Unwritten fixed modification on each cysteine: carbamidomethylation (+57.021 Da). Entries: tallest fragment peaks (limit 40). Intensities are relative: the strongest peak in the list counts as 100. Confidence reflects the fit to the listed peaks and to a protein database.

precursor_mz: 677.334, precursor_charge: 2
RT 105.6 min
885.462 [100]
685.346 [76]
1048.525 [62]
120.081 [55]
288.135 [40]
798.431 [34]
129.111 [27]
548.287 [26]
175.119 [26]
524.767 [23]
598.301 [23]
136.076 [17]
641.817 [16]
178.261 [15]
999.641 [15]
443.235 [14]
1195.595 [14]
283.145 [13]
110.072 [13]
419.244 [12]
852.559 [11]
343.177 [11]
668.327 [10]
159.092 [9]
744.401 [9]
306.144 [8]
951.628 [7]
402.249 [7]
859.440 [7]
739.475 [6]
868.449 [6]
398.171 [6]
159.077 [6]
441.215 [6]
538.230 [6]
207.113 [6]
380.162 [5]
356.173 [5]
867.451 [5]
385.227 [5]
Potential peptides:
1. ASFYSIHELMR 99%
PTMs: none
Calculated monoisotopic mass: 1352.6547 Da
Matched intensity: 69%
Neutral mass: 1352.653 Da
Fragment annotation:
mz,ion
110.072,imm. H
120.081,imm. F
136.076,imm. Y
159.077,b2
175.119,y1
288.135,b3-H2O
306.144,b3
343.177,y5++
380.162,internal-SFY-H2O
398.171,internal-SFY
419.244,y3
443.235,y7++
538.230,b5-H2O
548.287,y4
598.301,y9++
641.817,y10++
668.327,precursor-H2O++
685.346,y5
798.431,y6
867.451,y7-H2O
885.462,y7
1195.595,y9

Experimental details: Sample source (organism): Rhizobium etli CFN 42. Experimental condition: strain: CFN42; material: free-living cells; setting: free-living culture; time: 6 h growth; medium: minimal medium with ammonium chloride and succinate. The protease here was trypsin. Setup: LTQ, HCD.